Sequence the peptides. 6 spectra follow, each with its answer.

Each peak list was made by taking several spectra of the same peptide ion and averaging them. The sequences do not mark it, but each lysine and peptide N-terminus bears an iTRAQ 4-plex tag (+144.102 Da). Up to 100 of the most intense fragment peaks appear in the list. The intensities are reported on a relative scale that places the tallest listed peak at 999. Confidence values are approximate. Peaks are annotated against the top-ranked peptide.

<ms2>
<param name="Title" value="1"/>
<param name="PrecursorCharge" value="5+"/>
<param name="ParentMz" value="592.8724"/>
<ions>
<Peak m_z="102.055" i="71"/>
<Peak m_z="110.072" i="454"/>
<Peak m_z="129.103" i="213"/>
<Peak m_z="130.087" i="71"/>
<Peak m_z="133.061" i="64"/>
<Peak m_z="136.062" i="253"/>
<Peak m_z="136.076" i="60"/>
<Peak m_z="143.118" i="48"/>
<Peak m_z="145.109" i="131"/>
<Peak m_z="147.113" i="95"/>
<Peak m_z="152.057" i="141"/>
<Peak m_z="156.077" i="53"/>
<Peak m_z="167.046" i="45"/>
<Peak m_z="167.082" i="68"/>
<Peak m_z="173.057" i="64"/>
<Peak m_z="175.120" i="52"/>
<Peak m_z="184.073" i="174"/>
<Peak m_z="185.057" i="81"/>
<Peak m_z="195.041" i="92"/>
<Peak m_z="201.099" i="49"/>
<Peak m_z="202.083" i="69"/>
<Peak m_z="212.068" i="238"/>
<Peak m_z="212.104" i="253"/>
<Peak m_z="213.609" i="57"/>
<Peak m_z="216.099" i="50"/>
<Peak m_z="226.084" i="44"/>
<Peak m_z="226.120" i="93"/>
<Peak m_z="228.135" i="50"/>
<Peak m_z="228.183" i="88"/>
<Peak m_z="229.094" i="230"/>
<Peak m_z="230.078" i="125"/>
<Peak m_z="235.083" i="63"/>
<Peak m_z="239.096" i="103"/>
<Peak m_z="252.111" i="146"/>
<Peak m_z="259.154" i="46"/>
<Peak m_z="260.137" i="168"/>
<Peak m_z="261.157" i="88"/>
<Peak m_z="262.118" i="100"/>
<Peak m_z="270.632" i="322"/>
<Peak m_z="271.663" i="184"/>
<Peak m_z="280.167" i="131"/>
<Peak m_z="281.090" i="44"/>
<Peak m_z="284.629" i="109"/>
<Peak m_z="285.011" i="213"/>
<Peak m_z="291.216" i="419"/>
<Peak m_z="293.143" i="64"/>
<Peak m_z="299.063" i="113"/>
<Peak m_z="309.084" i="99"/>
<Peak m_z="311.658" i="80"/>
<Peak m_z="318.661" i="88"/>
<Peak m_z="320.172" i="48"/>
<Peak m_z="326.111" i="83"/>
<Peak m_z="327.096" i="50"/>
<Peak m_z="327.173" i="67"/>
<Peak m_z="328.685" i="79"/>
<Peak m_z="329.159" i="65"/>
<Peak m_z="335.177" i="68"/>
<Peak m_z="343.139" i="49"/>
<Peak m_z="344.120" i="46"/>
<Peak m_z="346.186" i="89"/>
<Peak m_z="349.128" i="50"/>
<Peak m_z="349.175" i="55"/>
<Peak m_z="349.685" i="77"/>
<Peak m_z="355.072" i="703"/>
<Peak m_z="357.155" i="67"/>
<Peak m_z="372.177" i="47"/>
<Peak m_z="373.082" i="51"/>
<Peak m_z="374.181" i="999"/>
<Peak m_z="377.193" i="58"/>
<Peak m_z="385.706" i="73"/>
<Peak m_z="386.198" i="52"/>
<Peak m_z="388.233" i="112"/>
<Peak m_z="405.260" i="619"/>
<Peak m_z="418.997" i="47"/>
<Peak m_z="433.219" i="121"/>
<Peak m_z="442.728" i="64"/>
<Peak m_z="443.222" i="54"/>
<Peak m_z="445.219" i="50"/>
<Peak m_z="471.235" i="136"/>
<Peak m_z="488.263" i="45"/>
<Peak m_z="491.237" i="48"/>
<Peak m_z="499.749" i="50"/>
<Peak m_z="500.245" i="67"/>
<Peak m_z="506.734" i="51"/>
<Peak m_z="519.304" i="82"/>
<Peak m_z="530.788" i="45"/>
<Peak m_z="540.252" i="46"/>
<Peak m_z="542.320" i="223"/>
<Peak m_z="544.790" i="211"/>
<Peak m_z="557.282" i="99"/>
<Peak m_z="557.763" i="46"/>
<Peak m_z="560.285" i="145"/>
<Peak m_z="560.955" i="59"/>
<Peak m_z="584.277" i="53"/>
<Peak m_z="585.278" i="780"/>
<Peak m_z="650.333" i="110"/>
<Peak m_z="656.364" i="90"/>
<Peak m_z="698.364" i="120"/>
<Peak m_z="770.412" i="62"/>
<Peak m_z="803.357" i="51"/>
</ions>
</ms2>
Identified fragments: 374.181 = b2, 585.278 = b4, 405.260 = y2, 110.072 = imm H, 291.216 = y1, 542.320 = y3, 271.663 = y3++, 260.137 = b1, 471.235 = b3, 145.109 = whole tag, 698.364 = b5, 388.233 = y2-NH3, 557.282 = a4, 656.364 = y4, 346.186 = a2, 328.685 = y4++, 385.706 = y5++, 357.155 = b2-NH3, 442.728 = y6++, 770.412 = y5, 377.193 = y5-NH3++, 499.749 = y7++, 343.139 = int. NNN, 491.237 = y7-NH3++, 320.172 = y4-NH3++
Peptide call: DNPNINNNNNHNNTNNNNNNHNK
ID confidence: secure
Chemical formula: C109[13C]6H178N46[15N]2O45

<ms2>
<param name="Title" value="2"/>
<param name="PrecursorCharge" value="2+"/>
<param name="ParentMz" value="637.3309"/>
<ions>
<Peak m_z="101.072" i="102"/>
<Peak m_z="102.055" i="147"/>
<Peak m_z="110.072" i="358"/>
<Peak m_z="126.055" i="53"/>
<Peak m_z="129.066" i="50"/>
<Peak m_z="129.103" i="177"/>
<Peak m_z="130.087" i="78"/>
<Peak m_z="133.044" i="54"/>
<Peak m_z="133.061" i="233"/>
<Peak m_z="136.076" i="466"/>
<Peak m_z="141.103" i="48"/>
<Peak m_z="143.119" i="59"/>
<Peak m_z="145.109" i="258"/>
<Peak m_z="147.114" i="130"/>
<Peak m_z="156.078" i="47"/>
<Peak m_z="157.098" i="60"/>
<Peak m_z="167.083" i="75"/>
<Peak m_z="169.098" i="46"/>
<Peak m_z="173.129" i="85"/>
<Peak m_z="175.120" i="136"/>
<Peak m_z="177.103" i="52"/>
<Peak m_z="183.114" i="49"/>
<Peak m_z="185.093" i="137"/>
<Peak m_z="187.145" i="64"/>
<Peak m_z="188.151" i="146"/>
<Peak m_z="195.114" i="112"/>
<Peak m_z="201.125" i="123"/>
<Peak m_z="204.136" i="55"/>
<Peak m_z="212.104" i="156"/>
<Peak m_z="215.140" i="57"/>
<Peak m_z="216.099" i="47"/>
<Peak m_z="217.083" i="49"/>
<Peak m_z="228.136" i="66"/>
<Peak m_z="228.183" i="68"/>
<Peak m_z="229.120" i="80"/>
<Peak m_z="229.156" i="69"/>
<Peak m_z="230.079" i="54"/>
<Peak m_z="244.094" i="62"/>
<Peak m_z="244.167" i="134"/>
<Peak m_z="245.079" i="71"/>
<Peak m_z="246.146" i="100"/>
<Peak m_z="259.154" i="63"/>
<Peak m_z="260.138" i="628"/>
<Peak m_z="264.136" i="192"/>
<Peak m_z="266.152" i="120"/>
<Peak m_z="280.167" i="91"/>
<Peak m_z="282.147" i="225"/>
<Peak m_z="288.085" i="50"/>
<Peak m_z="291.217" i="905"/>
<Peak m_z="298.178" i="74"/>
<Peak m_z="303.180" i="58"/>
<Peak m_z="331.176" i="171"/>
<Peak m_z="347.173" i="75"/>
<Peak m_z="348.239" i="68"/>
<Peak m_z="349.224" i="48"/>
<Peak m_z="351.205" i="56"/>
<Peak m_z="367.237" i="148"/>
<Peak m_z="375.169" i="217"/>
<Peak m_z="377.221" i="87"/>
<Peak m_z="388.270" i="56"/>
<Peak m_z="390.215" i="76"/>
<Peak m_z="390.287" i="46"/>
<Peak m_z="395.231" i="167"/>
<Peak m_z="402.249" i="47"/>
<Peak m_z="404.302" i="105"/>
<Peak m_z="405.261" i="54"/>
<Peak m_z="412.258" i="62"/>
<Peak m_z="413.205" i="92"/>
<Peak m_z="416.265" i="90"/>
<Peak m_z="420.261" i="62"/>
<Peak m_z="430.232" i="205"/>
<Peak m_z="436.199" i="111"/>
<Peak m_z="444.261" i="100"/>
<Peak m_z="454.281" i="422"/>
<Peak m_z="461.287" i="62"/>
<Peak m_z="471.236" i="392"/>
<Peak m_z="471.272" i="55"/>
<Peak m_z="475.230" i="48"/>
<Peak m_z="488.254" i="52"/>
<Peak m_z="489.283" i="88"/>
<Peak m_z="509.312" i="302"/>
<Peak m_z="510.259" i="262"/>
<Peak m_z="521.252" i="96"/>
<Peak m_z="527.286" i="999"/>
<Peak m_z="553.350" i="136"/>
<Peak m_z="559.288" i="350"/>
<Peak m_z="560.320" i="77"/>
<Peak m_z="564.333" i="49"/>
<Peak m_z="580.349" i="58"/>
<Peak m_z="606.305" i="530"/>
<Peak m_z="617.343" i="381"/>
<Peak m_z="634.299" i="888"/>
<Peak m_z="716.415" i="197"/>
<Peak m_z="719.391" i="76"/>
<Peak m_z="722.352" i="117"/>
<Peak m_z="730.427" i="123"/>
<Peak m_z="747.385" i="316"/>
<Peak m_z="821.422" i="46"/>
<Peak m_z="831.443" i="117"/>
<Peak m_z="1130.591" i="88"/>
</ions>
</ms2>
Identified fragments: 527.286 = y5, 634.299 = b4, 260.138 = b1, 606.305 = a4, 136.076 = imm Y, 471.236 = b3, 747.385 = b5, 510.259 = y5-NH3, 145.109 = whole tag, 133.061 = y1, 282.147 = int. PPS, 375.169 = int. PNY, 430.232 = y4, 264.136 = int. PPS-H2O, 395.231 = int. IPPS, 246.146 = y2, 413.205 = y4-NH3, 280.167 = int. PSI-H2O, 229.120 = y2-NH3, 719.391 = a5, 298.178 = int. PSI, 228.136 = y2-H2O, 488.254 = int. PNYI
Peptide call: DPNYIPPSIN
ID confidence: secure
Chemical formula: C55[13C]3H88N13[15N]O18

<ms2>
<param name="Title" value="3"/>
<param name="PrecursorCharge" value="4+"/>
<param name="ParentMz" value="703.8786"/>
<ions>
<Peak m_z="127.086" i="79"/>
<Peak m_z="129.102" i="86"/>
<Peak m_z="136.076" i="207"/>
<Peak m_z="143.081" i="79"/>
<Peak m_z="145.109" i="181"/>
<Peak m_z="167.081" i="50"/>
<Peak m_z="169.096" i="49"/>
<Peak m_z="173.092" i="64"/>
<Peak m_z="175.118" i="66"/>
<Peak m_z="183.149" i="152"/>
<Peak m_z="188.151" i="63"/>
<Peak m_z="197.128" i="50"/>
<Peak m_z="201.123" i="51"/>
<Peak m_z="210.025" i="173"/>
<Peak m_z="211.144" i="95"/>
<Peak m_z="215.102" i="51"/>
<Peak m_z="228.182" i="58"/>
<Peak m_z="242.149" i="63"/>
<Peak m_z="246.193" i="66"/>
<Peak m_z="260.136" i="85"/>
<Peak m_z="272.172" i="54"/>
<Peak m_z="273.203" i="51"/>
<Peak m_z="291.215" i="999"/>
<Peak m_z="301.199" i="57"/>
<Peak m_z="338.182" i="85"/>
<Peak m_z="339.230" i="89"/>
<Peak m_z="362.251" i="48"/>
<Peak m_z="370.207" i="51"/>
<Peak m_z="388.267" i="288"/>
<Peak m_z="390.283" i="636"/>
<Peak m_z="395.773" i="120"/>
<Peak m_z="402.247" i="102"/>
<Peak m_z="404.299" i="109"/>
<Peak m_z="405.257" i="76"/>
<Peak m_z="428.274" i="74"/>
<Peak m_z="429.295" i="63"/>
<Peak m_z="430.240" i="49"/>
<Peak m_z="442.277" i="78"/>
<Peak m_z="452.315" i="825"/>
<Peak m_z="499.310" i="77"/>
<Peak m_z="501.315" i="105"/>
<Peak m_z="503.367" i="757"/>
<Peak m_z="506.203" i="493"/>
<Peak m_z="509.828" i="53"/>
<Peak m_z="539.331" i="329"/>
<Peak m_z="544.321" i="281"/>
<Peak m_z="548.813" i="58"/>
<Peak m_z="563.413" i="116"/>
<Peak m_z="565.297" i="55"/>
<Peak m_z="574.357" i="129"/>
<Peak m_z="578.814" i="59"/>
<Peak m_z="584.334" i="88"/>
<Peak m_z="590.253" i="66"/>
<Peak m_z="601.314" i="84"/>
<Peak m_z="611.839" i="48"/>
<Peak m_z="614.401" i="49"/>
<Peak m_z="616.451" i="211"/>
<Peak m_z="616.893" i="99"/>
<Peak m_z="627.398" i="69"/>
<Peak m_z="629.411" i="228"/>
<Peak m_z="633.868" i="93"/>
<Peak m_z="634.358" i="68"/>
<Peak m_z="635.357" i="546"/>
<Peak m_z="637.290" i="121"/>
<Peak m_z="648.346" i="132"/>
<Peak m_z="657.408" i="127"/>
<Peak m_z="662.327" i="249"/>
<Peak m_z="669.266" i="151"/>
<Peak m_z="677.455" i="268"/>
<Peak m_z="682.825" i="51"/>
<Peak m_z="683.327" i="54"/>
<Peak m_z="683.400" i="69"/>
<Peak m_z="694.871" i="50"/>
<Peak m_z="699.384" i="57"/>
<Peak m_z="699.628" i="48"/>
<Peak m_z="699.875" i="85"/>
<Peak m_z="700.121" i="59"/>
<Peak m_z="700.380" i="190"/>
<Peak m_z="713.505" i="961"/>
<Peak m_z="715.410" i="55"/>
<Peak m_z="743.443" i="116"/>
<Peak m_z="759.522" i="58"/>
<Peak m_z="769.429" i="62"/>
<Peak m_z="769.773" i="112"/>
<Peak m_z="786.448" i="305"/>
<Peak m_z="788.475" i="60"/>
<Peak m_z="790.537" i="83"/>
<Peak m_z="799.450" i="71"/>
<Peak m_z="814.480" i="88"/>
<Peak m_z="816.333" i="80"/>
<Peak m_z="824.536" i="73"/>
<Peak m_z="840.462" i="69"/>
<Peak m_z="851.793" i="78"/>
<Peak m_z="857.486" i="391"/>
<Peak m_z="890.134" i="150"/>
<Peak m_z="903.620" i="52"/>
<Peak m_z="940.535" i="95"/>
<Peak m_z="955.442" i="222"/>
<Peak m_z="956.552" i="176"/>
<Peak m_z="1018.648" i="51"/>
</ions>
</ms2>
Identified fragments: 291.215 = y1, 452.315 = y5++, 506.203 = b3, 677.455 = y3, 955.442 = b13++, 136.076 = imm Y, 700.380 = p-NH3++++ 3rd isotope, 145.109 = whole tag, 669.266 = b4, 574.357 = y11+++, 395.773 = y4++, 563.413 = y2, 769.773 = y15+++, 501.315 = y6-NH3++, 616.893 = y8++, 339.230 = y3++, 699.875 = p-NH3++++ isotope, 260.136 = b1, 790.537 = y4, 816.333 = b5, 851.793 = y17+++, 700.121 = p-NH3++++ 2nd isotope, 715.410 = y14+++, 683.327 = b8++ isotope, 509.828 = y6++, 903.620 = y5, 682.825 = b8++, 1018.648 = y6, 273.203 = y1-H2O, 699.628 = p-NH3++++
Peptide call: DMDYFFEKTDTLDLLNKK
ID confidence: secure
Chemical formula: C117[13C]12H202N26[15N]4O37S

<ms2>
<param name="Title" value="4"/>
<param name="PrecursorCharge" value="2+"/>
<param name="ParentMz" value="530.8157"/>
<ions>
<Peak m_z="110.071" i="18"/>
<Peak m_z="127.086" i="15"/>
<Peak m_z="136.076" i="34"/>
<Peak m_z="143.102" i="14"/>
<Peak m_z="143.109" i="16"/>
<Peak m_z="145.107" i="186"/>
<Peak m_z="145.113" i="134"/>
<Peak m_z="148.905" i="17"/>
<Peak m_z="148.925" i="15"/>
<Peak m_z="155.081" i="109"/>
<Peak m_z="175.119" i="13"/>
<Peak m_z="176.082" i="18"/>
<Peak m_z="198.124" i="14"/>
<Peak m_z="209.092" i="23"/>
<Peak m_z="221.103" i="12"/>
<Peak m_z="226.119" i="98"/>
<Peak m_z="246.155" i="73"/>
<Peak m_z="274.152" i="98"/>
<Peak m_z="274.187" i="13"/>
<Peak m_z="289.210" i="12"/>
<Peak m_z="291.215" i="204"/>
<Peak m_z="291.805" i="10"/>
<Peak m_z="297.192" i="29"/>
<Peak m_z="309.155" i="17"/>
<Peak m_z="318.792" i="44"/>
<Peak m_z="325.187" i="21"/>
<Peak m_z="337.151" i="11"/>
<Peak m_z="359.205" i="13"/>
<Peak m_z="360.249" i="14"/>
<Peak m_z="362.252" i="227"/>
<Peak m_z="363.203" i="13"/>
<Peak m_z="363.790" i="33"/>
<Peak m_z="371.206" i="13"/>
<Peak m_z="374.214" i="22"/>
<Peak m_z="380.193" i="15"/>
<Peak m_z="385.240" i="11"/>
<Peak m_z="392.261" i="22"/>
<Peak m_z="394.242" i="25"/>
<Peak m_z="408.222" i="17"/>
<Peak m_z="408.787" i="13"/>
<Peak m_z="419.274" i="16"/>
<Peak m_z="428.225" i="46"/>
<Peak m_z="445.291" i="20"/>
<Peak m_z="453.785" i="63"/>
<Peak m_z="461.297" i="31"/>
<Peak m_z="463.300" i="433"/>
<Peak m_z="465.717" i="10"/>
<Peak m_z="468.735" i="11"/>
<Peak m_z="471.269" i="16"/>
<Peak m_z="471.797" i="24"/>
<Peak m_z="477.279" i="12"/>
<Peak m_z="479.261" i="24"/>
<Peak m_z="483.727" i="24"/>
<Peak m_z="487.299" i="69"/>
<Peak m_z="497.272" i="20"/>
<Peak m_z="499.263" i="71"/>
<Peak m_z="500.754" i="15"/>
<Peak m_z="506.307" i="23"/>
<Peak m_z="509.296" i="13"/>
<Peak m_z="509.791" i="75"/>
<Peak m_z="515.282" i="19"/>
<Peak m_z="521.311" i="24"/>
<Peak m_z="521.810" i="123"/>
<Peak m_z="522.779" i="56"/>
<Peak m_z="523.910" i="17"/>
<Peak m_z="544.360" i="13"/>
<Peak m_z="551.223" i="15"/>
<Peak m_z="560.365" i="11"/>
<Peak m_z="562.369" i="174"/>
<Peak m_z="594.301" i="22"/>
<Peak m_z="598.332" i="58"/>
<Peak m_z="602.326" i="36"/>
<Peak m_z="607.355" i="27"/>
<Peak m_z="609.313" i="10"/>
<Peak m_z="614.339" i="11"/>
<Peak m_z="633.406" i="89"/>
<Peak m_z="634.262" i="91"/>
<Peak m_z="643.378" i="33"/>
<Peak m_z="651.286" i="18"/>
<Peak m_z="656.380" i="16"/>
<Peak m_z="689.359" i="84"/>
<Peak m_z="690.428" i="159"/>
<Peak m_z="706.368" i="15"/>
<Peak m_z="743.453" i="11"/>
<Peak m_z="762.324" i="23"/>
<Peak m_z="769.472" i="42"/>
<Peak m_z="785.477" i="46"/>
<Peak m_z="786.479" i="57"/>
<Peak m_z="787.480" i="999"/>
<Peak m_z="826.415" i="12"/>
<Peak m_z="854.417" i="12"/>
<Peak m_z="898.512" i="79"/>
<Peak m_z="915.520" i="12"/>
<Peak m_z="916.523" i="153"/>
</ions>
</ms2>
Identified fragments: 787.480 = y7, 463.300 = y3, 362.252 = y2, 291.215 = y1, 145.107 = whole tag, 562.369 = y4, 690.428 = y6, 521.810 = p-H2O++, 155.081 = int. PG, 274.152 = b1, 226.119 = int. PGA, 633.406 = y5, 246.155 = a1, 499.263 = b4, 598.332 = b5, 428.225 = b3, 769.472 = y7-H2O, 394.242 = y7++, 325.187 = int. PGAV, 497.272 = int. PGAVTA, 445.291 = y3-H2O, 471.269 = a4, 127.086 = int. PG-CO, 274.187 = y1-NH3, 544.360 = y4-H2O, 371.206 = b2, 385.240 = y7-H2O++
Peptide call: EPGAVTAK
ID confidence: secure
Chemical formula: C41[13C]6H81N11[15N]2O14

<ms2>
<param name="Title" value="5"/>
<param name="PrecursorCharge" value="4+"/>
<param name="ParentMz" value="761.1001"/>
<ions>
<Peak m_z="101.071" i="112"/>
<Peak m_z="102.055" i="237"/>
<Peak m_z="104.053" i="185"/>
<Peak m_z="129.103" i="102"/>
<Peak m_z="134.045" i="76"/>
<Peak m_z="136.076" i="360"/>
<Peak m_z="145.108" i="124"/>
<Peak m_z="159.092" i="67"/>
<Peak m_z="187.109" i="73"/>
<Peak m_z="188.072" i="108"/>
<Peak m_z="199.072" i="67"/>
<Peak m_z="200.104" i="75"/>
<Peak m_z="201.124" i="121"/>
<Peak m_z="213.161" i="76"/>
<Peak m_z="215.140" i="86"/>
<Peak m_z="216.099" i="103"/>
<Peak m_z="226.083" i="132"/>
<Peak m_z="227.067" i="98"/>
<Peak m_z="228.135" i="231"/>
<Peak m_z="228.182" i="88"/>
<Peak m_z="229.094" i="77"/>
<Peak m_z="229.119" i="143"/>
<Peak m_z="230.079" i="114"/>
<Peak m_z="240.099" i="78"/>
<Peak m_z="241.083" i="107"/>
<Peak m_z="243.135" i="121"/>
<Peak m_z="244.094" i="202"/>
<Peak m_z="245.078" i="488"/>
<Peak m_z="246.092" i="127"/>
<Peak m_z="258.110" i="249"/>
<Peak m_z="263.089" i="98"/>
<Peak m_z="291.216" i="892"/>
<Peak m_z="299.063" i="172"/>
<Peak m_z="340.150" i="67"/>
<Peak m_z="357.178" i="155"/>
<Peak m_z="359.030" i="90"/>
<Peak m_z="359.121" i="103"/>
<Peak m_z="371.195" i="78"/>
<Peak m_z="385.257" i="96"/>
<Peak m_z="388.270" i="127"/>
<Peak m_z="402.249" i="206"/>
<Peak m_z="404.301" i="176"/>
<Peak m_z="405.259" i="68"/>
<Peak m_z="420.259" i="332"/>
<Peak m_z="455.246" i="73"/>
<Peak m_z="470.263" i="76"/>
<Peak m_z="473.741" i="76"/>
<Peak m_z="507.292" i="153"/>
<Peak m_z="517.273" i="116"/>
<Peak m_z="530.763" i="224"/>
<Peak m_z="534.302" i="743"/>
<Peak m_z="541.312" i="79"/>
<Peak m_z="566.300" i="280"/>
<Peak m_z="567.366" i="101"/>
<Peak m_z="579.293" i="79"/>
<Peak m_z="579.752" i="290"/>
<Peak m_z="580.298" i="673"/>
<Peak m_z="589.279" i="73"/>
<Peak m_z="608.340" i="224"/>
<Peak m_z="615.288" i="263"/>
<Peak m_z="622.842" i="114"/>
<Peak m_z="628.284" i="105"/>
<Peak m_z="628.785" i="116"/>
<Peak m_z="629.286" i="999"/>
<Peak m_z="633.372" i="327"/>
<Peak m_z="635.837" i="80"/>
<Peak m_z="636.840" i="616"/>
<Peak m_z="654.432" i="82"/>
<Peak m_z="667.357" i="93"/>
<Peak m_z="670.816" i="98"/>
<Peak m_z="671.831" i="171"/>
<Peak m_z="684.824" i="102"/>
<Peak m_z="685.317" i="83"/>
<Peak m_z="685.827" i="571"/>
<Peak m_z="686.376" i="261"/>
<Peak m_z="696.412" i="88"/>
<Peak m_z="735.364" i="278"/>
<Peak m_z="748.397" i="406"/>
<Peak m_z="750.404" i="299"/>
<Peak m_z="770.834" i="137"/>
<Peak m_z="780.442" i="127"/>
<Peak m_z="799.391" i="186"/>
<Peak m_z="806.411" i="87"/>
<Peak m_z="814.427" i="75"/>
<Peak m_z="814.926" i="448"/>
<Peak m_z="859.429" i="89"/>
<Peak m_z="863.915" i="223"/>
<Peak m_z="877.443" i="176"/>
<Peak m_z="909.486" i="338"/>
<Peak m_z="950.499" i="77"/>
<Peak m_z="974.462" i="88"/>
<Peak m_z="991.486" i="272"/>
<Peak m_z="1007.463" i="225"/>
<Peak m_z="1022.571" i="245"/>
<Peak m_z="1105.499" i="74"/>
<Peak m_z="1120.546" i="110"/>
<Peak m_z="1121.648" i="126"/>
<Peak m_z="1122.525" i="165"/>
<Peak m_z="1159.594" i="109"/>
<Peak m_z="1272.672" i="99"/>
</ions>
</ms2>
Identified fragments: 291.216 = y1, 534.302 = y3, 748.397 = y5, 420.259 = y2, 633.372 = y4, 991.486 = y7, 102.055 = imm E, 402.249 = y2-H2O, 104.053 = imm M, 877.443 = y6, 1122.525 = y8, 357.178 = int. VQE, 145.108 = whole tag, 517.273 = y3-NH3, 101.071 = imm Q, 359.121 = int. NED, 859.429 = y6-H2O, 974.462 = y7-NH3, 371.195 = int. QEI, 470.263 = int. IVQE, 1105.499 = y8-NH3
Peptide call: DT[Phospho]ES[Phospho]KDNVIVQEIMNEDVNEK
ID confidence: probable
Chemical formula: C112[13C]9H203N30[15N]3O51P2S

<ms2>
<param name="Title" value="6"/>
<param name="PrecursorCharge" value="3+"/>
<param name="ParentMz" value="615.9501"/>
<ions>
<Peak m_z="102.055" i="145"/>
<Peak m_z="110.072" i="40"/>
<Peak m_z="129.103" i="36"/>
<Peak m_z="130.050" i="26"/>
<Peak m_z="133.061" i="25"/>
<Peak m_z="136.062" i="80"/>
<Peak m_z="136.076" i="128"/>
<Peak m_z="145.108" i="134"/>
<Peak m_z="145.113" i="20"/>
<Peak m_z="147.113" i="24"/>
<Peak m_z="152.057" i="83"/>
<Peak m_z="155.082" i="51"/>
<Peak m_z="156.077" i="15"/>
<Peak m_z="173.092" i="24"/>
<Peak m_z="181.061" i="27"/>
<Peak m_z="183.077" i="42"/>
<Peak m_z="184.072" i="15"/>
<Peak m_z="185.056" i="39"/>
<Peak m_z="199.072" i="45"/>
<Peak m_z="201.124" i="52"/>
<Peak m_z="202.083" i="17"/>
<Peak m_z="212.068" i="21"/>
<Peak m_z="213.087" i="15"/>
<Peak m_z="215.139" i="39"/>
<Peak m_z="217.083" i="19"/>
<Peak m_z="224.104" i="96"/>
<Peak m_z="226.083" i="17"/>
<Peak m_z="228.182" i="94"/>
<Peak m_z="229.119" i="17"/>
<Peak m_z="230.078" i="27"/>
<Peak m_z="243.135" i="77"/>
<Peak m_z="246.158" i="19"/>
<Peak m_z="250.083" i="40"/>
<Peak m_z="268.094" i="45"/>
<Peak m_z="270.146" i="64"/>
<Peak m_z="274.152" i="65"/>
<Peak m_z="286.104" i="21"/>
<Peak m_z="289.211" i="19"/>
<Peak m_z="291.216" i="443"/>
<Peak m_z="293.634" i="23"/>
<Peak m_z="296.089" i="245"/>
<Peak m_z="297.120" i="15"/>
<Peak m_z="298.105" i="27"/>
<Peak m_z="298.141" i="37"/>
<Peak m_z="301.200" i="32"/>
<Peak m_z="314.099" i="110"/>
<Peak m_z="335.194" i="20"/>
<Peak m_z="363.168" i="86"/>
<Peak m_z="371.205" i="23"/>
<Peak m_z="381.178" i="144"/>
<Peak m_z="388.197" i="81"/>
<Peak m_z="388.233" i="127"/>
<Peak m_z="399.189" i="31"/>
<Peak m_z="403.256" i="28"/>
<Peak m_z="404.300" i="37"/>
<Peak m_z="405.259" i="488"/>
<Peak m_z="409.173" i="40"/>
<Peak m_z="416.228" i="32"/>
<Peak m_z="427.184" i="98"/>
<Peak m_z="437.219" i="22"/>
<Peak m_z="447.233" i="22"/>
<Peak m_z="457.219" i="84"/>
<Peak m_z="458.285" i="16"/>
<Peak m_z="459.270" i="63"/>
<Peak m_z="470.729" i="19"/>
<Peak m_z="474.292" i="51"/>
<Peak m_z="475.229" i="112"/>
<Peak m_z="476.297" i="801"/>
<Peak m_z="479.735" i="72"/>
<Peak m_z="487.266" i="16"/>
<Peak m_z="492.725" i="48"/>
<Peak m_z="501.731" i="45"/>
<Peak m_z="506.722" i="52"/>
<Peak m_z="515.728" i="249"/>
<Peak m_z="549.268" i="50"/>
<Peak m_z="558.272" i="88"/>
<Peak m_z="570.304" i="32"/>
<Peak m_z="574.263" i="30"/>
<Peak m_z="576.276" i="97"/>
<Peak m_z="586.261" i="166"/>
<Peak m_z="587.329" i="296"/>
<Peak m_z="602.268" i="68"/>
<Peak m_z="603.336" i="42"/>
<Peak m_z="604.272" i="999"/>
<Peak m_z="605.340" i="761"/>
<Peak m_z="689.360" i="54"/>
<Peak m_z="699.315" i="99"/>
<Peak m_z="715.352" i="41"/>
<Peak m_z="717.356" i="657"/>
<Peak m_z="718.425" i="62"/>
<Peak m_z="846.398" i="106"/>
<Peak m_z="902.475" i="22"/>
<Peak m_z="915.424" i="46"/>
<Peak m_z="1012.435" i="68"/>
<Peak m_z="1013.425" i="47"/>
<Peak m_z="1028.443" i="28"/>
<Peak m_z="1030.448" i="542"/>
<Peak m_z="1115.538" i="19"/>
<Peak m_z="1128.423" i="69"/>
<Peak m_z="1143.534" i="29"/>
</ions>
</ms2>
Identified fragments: 604.272 = b4, 476.297 = y3, 605.340 = y4, 717.356 = b5, 1030.448 = b8-H3PO4, 405.259 = y2, 291.216 = y1, 587.329 = y4-H2O, 586.261 = b4-H2O, 102.055 = imm E, 145.108 = whole tag, 388.233 = y2-NH3, 475.229 = b3, 846.398 = b6, 576.276 = a4, 457.219 = b3-H2O, 388.197 = b2, 243.135 = int. EI, 1128.423 = b8, 274.152 = b1, 459.270 = y3-NH3, 718.425 = y5, 689.360 = a5, 201.124 = int. DI-CO, 915.424 = b7-H3PO4, 199.072 = int. SE-H2O, 215.139 = int. EI-CO, 1143.534 = b9-H3PO4, 447.233 = a3, 902.475 = y7-H3PO4, 246.158 = a1, 217.083 = int. SE, 229.119 = int. DI, 202.083 = int. NS, 458.285 = y3-H2O, 184.072 = int. NS-H2O
Peptide call: ENSEIES[Phospho]DIEANK
ID confidence: secure
Chemical formula: C67[13C]6H121N18[15N]2O33P

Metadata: This sample is of Plasmodium falciparum origin. Method used for fragmentation: HCD.